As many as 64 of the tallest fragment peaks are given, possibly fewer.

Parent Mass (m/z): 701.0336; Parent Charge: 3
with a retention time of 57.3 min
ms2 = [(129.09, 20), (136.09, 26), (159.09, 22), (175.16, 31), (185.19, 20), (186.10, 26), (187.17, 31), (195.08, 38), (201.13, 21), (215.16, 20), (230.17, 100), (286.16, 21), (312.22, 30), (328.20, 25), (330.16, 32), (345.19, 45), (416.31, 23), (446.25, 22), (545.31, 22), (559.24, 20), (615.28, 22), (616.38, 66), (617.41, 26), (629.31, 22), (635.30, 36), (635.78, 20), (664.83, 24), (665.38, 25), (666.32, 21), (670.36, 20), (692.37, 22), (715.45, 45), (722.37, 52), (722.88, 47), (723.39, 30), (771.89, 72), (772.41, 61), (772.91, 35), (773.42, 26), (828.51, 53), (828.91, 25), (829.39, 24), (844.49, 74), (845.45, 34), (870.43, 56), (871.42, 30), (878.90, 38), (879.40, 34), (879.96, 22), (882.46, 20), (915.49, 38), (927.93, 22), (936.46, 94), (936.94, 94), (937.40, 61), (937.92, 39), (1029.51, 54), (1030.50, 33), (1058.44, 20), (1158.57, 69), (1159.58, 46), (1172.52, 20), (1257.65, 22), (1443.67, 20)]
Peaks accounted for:
175.16 → y1+
416.31 → y3+
545.31 → y4+
616.38 → y5+
715.45 → y6+
844.49 → y7+
915.49 → y8+
1029.51 → y9+
1158.57 → y10+
664.83 → y12++
1443.67 → y13+
722.37 → y13++
771.89 → y14++
828.51 → y15++
878.90 → y16++
936.46 → y17++
230.17 → b2+
345.19 → b3+
446.25 → b4+
559.24 → b5+
286.16 → y2-NH3+
328.20 → b3-NH3+
629.31 → y11++ or b12++
927.93 → y17-NH3++ or y17-H2O++
1257.65 → y11+ or b12+
617.41 → y5+ M+1
845.45 → y7+ M+1
1030.50 → y9+ M+1
1159.58 → y10+ M+1
Assignment: TQDTLVDAVENAEVAEIKR
Est. probability: 99%
Mods: none; Mass error: +4.3 ppm; Matched intensity: 52%; Backbone bonds with an ion: 15 of 18; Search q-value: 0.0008; Precursor neutral mass: 2100.079 Da

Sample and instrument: enzyme=trypsin. Recorded on Orbitrap Fusion. Fragments were measured at unit resolution, so match them within 0.5 m/z.